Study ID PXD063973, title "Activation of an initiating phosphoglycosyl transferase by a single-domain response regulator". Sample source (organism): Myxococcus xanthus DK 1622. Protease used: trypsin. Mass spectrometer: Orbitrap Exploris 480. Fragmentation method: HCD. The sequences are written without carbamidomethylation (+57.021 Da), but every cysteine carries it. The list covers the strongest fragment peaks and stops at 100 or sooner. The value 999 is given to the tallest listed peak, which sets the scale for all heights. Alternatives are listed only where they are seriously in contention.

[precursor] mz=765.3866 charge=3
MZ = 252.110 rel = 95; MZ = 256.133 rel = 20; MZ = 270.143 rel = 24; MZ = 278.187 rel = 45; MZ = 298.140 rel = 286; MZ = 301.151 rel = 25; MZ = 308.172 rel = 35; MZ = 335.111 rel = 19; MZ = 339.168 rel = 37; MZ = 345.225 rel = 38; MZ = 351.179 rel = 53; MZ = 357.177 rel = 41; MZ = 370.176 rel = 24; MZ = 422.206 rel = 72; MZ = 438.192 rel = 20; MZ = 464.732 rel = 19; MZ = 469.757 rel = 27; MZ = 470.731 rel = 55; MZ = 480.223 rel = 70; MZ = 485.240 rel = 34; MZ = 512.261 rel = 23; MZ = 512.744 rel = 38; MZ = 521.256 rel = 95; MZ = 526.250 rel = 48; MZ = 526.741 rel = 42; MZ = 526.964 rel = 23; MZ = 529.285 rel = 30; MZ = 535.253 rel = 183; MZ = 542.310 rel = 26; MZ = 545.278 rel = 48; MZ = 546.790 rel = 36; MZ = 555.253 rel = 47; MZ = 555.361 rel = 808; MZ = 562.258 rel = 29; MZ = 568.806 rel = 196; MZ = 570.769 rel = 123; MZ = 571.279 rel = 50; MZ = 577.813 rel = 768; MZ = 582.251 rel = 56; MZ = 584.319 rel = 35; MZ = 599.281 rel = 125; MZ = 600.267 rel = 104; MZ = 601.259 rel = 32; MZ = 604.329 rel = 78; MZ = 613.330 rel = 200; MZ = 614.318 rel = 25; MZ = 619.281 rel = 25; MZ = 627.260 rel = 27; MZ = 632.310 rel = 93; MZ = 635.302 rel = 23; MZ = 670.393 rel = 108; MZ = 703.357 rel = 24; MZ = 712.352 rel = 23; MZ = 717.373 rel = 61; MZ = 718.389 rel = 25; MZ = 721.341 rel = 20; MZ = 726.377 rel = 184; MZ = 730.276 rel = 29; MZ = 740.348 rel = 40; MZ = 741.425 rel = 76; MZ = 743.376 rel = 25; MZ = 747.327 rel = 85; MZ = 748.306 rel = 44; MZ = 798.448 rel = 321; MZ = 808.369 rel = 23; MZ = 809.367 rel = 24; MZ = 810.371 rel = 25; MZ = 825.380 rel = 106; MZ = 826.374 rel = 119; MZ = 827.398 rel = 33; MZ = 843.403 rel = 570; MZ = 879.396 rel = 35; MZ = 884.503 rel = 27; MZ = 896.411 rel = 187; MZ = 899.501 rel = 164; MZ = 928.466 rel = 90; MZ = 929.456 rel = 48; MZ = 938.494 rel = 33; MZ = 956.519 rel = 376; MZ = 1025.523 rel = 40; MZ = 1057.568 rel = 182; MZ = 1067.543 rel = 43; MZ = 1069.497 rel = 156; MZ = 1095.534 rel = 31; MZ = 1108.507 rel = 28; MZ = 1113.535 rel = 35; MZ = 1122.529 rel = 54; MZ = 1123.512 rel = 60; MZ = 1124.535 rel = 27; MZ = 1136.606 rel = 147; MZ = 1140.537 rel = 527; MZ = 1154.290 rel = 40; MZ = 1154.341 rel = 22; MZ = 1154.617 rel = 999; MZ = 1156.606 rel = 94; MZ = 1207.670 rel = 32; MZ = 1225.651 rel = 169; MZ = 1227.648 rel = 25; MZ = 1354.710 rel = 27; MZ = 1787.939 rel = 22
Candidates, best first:
#1 MIKGDSPNPEAPTGTGADPLIGR (99%)
Modified residues: none
Formula: C97H160N28O34S
Calculated monoisotopic mass: 2293.1372 Da
Taxon: Myxococcus xanthus
Measured neutral mass: 2293.138 Da
Residues whose order the peaks leave open: M1-I2, K3-D5, P7-N8, P19-L20, I21-R23
Annotation: {"int. APT": 270.143, "y5++": 278.187, "int. PEA": 298.140, "int. KGD": 301.151, "y3": 345.225, "int. PTGT": 357.177, "b8++": 422.206, "y10-H2O++": 469.757, "b9++": 470.731, "int. PTGTGA": 485.240, "b10-H2O++": 526.250, "b10-NH3++": 526.741, "y11++": 529.285, "b10++": 535.253, "b5": 545.278, "y5": 555.361, "b11-NH3++": 562.258, "y12-H2O++": 568.806, "b11++": 570.769, "y12++": 577.813, "y13-H2O++": 604.329, "y13++": 613.330, "b6": 632.310, "y6": 670.393, "y15-H2O++": 717.373, "y15++": 726.377, "b15-NH3++": 740.348, "y7": 741.425, "y8": 798.448, "b8-NH3": 826.374, "b8": 843.403, "y9": 899.501, "y10-H2O": 938.494, "y10": 956.519, "y21++": 1025.523, "y11": 1057.568, "b10": 1069.497, "b11-H2O": 1122.529, "b11-NH3": 1123.512, "y12-H2O": 1136.606, "b11": 1140.537, "y12": 1154.617, "y13": 1225.651, "y14": 1354.710}